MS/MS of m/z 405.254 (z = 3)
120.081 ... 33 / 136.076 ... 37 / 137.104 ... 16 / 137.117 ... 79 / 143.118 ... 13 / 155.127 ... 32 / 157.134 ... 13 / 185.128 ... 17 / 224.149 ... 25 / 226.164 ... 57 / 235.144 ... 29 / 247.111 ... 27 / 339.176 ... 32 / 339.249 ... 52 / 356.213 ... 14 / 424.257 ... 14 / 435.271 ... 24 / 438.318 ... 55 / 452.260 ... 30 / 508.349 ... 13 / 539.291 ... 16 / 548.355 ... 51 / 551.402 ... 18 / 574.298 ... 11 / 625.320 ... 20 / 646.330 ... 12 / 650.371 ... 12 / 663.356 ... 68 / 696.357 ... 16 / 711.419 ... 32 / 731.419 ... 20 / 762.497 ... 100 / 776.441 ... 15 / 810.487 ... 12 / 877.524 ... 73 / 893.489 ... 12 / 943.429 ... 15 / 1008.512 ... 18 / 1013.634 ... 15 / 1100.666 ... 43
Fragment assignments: 762.497: y7; 137.117: y1-H2O; 877.524: y8; 663.356: b6; 226.164: y2; 438.318: y4; 339.249: y3; 1100.666: y10; 155.127: y1; 339.176: SK(+8.01)D internal; 452.260: b4; 224.149: SK(+8.01) internal; 551.402: y5; 185.128: IA internal; 1013.634: y9; 776.441: b7; 424.257: PNIV internal; 157.134: IA-CO internal; 646.330: b6-NH3
Candidate: LSK(+8.01)DPNIVIAK(+8.01) (secure)
Modified residues: a heavy SILAC label on K3 and a heavy SILAC label on K11 | Elemental formula: C42[13C]12H96N10[15N]4O16 | Calculated monoisotopic mass: 1212.7413 Da | Intensity explained: 63% | Cleavages seen: 9 of 10 | Protein match: Protein disulfide-isomerase A3 (PDIA3, P30101) | Precursor neutral mass: 1212.740 Da | Stretches of unproven order: P5-N6

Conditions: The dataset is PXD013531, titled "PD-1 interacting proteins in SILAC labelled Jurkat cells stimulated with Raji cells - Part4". Sampled organism(s): Homo sapiens. Sample details: strain: Jurkat T cells with heavy-labelled Raji B cells; material: PD-1-OST affinity-purified complexes from cell lysate; extract: Strep-Tactin affinity purification. Digestion was done with trypsin. MS/MS acquired on Orbitrap Fusion Lumos. Peaks come from MaxQuant's processed lists, in which most multiply charged fragments are given as 1+.